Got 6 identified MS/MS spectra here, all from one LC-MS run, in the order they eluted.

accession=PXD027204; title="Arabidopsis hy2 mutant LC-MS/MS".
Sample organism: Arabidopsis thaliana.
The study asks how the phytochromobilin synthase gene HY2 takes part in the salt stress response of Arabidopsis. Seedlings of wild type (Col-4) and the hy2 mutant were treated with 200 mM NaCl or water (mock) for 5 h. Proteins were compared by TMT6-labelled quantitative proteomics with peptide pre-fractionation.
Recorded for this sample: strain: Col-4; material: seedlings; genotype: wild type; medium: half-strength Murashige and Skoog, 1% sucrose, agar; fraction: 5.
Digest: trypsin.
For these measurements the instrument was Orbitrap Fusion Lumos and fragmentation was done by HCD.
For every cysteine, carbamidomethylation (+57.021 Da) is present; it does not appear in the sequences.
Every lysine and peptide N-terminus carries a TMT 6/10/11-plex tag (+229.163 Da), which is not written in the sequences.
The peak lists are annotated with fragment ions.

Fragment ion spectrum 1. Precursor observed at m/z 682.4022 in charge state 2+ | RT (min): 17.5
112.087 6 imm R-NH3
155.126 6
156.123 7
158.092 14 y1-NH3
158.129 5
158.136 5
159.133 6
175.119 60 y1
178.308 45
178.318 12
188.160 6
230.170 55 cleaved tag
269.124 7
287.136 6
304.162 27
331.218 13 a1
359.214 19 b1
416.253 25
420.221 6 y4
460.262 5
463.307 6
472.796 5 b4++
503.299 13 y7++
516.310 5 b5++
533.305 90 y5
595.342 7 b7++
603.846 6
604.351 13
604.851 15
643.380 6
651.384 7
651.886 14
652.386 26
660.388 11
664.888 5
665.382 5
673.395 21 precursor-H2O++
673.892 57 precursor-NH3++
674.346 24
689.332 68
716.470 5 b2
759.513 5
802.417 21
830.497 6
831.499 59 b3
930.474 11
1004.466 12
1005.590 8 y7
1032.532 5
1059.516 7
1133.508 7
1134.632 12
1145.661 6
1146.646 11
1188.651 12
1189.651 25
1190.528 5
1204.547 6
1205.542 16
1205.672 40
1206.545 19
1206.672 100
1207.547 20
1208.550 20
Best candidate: EKDISGTR (95%)
PTMs: only the fixed ones; Error: +1.9 ppm; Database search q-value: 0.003
Probable co-eluting peptide: ETNDIQEER, 2+, precursor 681.84. Ions: 304.162 (y2), 460.262 (b2), 674.346 (y5), 689.332 (b4), 802.417 (b5), 930.474 (b6), 1004.466 (y8), 1059.516 (b7)

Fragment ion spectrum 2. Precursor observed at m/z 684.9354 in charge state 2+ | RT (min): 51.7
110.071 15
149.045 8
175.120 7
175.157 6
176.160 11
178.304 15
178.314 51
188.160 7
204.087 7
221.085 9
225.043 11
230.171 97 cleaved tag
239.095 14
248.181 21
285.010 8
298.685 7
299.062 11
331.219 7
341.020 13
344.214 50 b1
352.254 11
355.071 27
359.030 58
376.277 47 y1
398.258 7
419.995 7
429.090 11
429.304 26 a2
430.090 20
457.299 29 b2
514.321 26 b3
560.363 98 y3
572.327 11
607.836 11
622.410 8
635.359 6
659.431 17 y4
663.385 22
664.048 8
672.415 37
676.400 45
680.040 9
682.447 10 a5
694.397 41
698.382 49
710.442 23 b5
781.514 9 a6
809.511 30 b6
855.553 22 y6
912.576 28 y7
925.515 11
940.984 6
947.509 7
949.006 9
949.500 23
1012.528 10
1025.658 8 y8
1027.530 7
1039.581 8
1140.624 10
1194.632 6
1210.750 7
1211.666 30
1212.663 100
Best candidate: NIGPVVPSK (99%)
PTMs: only the fixed ones; Error: +1.5 ppm; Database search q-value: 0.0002

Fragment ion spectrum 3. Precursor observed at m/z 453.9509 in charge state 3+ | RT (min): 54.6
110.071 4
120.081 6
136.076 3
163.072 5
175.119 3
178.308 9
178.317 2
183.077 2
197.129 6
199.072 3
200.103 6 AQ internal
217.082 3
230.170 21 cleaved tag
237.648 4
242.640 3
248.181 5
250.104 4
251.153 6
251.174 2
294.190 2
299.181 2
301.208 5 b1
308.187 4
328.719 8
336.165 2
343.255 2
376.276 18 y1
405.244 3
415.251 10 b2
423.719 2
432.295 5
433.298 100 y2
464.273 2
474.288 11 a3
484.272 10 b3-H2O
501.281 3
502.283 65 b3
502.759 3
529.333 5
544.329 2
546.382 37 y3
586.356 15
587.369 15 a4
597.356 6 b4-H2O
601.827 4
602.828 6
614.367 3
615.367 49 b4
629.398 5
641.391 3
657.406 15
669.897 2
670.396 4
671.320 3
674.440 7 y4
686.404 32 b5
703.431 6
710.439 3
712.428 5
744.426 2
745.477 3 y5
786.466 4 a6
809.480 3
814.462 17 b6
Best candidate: ANSLAQLGK (99%)
PTMs: only the fixed ones; Error: +1.6 ppm; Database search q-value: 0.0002

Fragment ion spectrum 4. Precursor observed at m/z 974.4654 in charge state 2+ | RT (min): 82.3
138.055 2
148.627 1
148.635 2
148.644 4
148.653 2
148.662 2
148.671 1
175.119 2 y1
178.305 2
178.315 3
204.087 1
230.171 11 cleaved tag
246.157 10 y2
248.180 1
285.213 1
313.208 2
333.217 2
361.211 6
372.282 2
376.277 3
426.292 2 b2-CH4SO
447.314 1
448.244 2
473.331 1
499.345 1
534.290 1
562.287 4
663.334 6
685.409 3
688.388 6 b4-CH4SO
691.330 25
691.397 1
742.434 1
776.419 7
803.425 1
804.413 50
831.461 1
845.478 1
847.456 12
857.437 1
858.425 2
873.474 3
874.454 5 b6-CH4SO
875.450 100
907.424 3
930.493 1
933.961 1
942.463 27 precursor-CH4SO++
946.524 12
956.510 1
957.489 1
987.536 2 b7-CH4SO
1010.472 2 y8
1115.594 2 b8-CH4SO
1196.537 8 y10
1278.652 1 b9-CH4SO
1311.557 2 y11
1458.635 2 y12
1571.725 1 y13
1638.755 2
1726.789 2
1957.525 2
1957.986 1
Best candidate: M(+15.99)LFDGEIQYNMDAR (90%)
PTMs: oxidation on M1; Error: +4.8 ppm; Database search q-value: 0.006

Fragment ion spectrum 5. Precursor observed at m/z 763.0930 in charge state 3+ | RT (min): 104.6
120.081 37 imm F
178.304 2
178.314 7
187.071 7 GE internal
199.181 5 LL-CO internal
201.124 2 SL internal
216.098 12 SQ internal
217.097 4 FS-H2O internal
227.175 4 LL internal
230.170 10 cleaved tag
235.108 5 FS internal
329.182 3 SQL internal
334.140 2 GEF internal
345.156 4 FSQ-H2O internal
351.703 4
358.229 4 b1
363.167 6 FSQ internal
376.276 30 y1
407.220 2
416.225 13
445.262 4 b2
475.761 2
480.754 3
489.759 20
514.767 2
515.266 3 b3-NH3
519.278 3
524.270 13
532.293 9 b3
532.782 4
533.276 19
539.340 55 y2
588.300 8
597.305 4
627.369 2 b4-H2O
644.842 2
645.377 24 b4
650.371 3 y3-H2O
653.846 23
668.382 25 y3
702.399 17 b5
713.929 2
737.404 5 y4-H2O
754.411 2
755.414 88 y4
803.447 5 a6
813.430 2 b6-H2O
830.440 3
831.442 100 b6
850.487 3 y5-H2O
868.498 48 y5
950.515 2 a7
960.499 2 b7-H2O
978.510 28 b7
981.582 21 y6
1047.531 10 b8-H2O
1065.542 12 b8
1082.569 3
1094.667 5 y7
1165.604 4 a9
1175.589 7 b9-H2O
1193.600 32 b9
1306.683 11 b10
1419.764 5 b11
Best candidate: QSSLGEFSQLLISEYK (99%)
PTMs: only the fixed ones; Error: +2.6 ppm; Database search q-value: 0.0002; Organism: Arabidopsis thaliana

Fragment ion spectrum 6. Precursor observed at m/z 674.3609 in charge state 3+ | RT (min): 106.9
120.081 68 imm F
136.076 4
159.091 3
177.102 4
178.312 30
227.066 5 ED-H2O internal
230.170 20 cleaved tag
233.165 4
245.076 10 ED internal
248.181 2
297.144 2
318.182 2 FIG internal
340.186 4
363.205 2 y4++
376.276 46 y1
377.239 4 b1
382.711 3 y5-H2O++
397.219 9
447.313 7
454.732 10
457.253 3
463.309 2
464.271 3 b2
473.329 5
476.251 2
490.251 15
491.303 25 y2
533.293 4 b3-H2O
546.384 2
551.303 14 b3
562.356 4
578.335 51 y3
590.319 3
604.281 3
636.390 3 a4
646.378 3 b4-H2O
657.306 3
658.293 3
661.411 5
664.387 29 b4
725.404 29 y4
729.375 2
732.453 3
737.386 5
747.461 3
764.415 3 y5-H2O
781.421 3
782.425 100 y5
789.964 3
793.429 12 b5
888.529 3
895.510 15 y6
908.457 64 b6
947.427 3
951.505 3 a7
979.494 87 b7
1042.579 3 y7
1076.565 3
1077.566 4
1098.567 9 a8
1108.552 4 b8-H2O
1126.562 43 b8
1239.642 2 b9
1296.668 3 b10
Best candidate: FSSIEDAFIGFSDK (99%)
PTMs: only the fixed ones; Error: +2.5 ppm; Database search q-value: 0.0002